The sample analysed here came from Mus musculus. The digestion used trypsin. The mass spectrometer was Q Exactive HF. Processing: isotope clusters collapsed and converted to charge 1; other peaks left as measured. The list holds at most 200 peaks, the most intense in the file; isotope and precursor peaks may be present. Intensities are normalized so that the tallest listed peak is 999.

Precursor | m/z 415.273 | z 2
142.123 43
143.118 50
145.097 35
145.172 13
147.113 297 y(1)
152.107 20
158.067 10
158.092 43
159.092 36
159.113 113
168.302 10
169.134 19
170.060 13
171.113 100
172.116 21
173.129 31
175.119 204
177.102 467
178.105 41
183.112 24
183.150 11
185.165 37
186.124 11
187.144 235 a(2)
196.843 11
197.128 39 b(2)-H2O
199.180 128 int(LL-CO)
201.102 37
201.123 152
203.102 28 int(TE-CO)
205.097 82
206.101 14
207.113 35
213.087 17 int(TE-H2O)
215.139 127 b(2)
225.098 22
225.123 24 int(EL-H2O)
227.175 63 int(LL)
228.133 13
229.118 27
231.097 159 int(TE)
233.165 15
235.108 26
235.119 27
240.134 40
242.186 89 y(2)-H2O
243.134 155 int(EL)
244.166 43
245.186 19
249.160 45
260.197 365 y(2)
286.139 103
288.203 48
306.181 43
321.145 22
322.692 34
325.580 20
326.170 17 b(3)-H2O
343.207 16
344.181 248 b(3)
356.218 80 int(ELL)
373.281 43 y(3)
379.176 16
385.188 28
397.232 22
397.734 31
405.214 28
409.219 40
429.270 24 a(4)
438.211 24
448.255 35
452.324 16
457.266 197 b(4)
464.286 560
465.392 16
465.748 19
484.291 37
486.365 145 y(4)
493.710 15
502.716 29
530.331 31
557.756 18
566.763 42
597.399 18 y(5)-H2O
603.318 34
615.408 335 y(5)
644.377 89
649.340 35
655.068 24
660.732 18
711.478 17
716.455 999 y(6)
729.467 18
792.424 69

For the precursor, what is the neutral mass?
It is 828.531 Da, since (m/z − 1.00728) × 2 gives that value.

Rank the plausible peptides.
ITELLLK, probability 99%

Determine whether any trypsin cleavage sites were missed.
No missed sites.

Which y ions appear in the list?
y1, y2, y3, y4, y5 and y6.

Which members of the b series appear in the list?
b2, b3 and b4.

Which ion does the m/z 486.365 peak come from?
Ion y(4) is the peak at m/z 486.365: the last 4 residues (LLLK), charge 1+.